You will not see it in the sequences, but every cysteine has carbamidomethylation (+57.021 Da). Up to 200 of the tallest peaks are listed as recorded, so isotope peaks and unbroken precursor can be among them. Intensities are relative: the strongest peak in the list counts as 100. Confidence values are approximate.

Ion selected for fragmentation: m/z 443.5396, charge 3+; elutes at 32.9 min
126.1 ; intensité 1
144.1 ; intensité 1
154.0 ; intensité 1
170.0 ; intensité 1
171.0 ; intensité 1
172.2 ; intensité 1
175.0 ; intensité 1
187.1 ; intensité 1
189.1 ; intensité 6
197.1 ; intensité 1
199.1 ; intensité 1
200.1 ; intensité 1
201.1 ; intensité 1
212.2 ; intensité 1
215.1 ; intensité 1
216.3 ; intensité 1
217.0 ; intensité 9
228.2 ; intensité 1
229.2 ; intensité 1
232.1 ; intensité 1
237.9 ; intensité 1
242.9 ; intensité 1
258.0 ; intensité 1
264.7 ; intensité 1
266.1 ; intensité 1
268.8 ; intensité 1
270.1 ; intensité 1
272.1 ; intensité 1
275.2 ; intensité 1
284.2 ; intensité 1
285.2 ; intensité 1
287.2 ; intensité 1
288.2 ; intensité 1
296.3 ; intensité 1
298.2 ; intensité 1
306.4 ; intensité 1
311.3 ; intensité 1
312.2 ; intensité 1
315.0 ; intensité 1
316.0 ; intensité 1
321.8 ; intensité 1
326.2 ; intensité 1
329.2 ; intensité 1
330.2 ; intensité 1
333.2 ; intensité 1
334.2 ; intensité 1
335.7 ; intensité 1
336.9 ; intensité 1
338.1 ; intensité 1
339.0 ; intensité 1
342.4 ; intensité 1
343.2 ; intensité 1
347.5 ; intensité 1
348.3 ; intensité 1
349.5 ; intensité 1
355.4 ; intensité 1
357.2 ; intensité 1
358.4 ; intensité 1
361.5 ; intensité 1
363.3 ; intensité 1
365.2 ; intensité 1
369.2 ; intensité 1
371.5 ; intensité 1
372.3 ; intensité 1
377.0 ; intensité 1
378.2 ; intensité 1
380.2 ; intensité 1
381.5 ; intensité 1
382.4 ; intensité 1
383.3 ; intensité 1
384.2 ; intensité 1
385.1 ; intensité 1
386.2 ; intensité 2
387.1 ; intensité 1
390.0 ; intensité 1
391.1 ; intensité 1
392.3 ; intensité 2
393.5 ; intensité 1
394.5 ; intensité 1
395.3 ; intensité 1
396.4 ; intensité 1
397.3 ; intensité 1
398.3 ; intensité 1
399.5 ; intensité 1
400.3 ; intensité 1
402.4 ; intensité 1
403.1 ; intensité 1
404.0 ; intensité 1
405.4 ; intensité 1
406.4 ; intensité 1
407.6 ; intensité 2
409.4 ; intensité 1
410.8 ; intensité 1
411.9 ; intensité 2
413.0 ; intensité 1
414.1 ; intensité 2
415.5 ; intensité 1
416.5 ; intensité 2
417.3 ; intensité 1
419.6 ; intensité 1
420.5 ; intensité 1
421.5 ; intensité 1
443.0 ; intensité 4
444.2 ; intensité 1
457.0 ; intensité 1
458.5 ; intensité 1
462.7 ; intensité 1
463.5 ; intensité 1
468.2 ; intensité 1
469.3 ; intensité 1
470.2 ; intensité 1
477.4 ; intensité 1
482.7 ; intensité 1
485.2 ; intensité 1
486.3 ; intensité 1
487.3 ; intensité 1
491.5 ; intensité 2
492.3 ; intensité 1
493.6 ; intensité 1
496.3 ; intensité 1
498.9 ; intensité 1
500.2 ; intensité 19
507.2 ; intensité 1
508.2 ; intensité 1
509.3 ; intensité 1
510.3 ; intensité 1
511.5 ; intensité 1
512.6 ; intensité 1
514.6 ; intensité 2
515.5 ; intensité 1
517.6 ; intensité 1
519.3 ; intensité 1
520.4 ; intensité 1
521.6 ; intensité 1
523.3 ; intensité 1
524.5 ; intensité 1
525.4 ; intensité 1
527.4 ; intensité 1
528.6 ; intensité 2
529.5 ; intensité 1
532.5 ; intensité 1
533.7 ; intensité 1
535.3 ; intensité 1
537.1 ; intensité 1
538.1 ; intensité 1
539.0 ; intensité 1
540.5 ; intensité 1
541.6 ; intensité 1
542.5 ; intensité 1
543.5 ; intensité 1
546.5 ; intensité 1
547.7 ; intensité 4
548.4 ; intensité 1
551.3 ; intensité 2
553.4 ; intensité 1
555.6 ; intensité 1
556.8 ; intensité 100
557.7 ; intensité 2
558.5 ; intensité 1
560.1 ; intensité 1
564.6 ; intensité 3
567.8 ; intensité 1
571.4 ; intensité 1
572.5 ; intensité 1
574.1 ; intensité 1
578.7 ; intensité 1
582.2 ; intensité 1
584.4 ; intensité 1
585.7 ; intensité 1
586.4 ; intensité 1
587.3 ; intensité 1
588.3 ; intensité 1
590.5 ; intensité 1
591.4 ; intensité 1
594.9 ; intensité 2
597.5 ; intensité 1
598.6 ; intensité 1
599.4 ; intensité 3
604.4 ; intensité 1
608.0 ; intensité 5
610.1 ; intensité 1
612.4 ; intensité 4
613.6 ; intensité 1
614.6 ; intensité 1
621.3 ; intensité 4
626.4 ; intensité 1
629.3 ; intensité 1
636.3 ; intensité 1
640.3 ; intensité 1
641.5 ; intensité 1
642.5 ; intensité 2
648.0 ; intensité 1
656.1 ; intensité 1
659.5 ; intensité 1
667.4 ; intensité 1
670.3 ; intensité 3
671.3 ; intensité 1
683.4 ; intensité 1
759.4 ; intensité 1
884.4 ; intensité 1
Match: SELDTIDS[+27.9949]QHR, 80%
Fragment matches: 189.1: a2; 217.0: b2; 500.2: y8^2+ or b9-H2O^2+; 547.7: y9-H2O^2+; 556.8: y9^2+; 612.4: y10-H2O^2+; 621.3: y10^2+; 670.3: y5; 671.3: y5 M+1

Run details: Organisms in this study: Mus musculus and Rattus norvegicus. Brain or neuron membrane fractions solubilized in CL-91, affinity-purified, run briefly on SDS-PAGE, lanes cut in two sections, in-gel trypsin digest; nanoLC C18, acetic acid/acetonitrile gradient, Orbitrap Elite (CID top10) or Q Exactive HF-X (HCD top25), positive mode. The peptides come from proteins digested with trypsin. Precursor fragmentation: CID. Low-resolution MS/MS; allow 0.5 m/z on fragment masses.